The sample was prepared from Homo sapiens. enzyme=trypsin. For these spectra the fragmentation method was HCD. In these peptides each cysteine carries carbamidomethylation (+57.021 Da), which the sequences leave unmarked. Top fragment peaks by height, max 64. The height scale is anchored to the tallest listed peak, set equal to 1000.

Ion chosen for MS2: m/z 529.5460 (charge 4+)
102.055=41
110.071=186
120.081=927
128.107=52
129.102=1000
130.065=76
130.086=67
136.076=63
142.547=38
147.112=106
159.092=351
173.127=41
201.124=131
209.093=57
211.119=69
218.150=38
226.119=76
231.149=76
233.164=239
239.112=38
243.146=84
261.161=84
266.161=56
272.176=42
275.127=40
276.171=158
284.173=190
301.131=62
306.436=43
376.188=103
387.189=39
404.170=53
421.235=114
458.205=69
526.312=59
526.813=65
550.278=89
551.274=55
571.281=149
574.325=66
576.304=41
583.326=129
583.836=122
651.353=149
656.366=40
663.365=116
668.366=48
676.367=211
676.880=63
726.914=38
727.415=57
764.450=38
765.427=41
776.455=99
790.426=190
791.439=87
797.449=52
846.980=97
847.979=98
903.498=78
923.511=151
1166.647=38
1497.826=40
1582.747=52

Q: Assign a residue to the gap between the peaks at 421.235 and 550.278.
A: The two peaks differ by 129.043; this matches glutamate (E), residue mass 129.043.

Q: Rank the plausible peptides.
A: FKFLDLWNKFLLEHHK (firm)

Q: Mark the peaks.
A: immonium E (102.055), immonium H (110.071), immonium F (120.081), y1-H2O (129.102), y1-NH3 (130.086), y1 (147.112), immonium W (159.092), y3++ (211.119), int. FL-CO (233.164), int. NK (243.146), int. FL (261.161), y2-H2O (266.161), int. HH (275.127), b2 (276.171), y2 (284.173), int. WN (301.131), int. FLD (376.188), int. EHH (404.170), y3 (421.235), y8++ (526.312), y8++ M+1 (526.813), y4 (550.278), y9-H2O++ (574.325), y9++ (583.326), b5 (651.353), y5 (663.365), y10++ (676.367), b11++ (726.914), b11++ M+1 (727.415), y6 (776.455), y12++ (790.426), y13++ (846.980), b13++ (847.979), y7 (923.511)

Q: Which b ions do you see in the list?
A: b2, b5, b11 and b13.

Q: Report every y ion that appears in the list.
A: y1, y2, y3, y4, y5, y6, y7, y8, y9, y10, y12 and y13.

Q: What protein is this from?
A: DCN1-like protein 1 (DCUN1D1, Q96GG9), residues 190 to 205.